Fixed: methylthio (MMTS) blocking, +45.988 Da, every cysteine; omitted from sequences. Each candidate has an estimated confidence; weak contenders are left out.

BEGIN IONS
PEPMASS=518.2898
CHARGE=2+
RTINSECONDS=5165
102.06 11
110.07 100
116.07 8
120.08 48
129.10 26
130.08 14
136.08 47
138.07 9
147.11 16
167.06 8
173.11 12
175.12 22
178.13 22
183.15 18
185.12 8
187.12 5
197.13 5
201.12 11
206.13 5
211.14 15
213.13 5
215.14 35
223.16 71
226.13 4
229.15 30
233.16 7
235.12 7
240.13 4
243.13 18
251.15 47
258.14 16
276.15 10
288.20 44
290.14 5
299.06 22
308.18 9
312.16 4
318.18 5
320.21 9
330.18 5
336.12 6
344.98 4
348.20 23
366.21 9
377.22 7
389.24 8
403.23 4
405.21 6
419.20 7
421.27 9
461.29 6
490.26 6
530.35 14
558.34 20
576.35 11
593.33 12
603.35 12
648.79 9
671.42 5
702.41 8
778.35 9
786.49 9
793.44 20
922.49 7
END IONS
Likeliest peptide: LESLGFIEK (50%); or LESLGFLEK (50%)
The sequence fits with Ile and with Leu.
Observed mass: 1034.565 Da
Marked peaks for the first candidate: {"immonium E": 102.06, "immonium F": 120.08, "y(1)": 147.11, "a(2)": 215.14, "b(2)": 243.13, "y(2)-H2O": 258.14, "y(2)": 276.15, "y(3)": 389.24, "y(5)": 593.33, "y(7)": 793.44, "y(8)": 922.49}

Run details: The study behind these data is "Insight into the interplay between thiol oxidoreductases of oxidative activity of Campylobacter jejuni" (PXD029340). The sample is from Campylobacter jejuni subsp. jejuni 81116. The sample: strain: 81116; genome: CP000814; material: cells; extract: periplasmic proteins (osmotic shock, TCA precipitation); medium: BHI with 5% fetal bovine serum; time: 16-18 h; setting: microaerobic, 37 °C. Peptides were produced with trypsin as the protease. Instrument | Q Exactive.